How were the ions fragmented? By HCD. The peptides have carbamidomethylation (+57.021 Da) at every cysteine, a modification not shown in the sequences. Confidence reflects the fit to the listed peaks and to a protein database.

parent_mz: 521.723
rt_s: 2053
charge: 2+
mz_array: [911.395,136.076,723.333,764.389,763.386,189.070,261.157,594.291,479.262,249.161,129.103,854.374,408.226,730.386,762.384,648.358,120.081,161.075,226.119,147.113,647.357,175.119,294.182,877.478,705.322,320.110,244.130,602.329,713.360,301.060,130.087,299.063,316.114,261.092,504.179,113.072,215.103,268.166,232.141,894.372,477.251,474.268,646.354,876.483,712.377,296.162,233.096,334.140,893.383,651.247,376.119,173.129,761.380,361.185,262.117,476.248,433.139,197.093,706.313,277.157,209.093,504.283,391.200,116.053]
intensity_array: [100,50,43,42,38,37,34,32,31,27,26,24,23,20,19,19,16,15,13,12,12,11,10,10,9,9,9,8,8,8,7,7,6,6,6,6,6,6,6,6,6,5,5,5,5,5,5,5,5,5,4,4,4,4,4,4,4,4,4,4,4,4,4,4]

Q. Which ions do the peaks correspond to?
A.
911.395  y8
723.333  y6
189.070  b2
261.157  y2
594.291  y5
479.262  y4
129.103  y1-H2O
854.374  y7
408.226  y3
120.081  imm(F)
161.075  a2
147.113  y1
705.322  y6-H2O
320.110  b3
244.130  y2-NH3
130.087  y1-NH3
316.114  internal EDA
261.092  internal ME
894.372  y8-NH3
233.096  internal ME-CO
334.140  internal DAF
893.383  y8-H2O
376.119  internal MED
262.117  internal FN
433.139  internal GMED
706.313  y6-NH3
391.200  y3-NH3

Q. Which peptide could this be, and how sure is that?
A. MGMEDAFNK
P(correct): 99%

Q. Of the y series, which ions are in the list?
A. y1, y2, y3, y4, y5, y6, y7 and y8.

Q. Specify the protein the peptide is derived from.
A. Plasminogen activator inhibitor 2 (SERPINB2, P05120), residues 327 to 335.

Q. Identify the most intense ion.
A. m/z 911.395, ion y8, the last 8 residues (GMEDAFNK), charge 1+.

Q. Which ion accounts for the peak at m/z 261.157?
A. The annotation at m/z 261.157 is y2, which stands for the last 2 residues (NK), charge 1+.